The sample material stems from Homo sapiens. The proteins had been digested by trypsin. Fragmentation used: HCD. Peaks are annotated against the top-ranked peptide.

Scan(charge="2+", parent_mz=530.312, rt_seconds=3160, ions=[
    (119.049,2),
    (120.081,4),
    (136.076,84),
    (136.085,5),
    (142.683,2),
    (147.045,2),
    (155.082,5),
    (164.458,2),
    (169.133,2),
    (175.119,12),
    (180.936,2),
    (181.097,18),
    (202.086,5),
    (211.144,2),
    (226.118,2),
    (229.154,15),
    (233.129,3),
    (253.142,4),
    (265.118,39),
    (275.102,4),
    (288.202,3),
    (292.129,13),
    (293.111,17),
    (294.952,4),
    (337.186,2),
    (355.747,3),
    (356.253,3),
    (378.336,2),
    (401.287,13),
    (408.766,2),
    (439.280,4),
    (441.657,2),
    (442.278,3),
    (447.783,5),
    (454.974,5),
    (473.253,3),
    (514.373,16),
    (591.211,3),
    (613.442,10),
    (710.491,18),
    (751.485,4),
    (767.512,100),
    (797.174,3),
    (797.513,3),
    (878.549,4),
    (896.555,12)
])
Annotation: 175.119 = y(1)+ | 288.202 = y(2)+ | 401.287 = y(3)+ | 514.373 = y(4)+ | 613.442 = y(5)+ | 710.491 = y(6)+ | 355.747 = y(6)++ | 767.512 = y(7)+ | 896.555 = y(8)+ | 293.111 = b(2)+ | 275.102 = b(2)-H2O+ | 265.118 = a(2)+ | 155.082 = internal-GP | 136.076 = Imm-Y
First choice: YQ[Deamidated]GPVLLIR (secure, 99%)
Elemental formula: C50H82N12O13
Explained intensity: 71%
Backbone bonds with an ion: 8 of 8
From protein: Phosphatidylserine lipase ABHD16A (ABHD16A, O95870)
Precursor neutral mass: 1058.609 Da